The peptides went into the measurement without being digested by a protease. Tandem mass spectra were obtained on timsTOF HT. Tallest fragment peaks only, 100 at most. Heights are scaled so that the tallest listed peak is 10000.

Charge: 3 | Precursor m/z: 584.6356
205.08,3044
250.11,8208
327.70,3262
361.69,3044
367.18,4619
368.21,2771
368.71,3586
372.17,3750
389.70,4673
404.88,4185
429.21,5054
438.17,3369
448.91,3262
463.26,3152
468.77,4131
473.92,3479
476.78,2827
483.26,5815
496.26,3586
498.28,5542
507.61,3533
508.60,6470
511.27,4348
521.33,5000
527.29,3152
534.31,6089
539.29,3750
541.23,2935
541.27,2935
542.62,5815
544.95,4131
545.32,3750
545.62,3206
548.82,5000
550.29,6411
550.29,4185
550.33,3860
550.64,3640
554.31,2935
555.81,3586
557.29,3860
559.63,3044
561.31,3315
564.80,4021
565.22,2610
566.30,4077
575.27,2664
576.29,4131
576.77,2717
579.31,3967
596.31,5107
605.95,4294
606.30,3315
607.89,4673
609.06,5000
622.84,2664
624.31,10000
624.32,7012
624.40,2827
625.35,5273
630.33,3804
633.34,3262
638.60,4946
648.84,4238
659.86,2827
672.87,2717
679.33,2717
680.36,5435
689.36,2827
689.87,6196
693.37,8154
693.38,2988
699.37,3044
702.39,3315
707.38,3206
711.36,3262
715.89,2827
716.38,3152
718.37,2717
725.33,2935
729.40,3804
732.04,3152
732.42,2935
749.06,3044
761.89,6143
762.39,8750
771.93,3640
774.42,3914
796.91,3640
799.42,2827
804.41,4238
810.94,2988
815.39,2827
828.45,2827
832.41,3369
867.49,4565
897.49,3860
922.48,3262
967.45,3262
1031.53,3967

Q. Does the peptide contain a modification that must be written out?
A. No reportable modification.

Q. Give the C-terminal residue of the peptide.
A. Glycine, symbol G.

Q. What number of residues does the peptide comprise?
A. Its length is 17 residues.

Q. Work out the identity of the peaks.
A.
ion	m/z
y2	205.08
b3	367.18
b10^2	496.26
y11^2	564.80
b6-H2O	606.30
b6	624.31
b13-H2O^2	680.36
b13^2	689.36
y14^2	693.37
y15^2	761.89
y15^2 13C	762.39
b15^2	774.42
y8-NH3	815.39
y8	832.41
y10	1031.53

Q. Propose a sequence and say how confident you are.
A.
1. TQHSGLPAKAKEELGEG 0.99

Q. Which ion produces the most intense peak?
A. The signal at m/z 624.31 is annotated b6: the first 6 residues (TQHSGL), charge 1+.

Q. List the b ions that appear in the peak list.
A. b3, b6, b10, b13 and b15.

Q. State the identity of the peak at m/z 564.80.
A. The peak at m/z 564.80 is the ion y11^2, which here means the last 11 residues (PAKAKEELGEG), charge 2+.

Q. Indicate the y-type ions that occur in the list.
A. y2, y8, y10, y11, y14 and y15.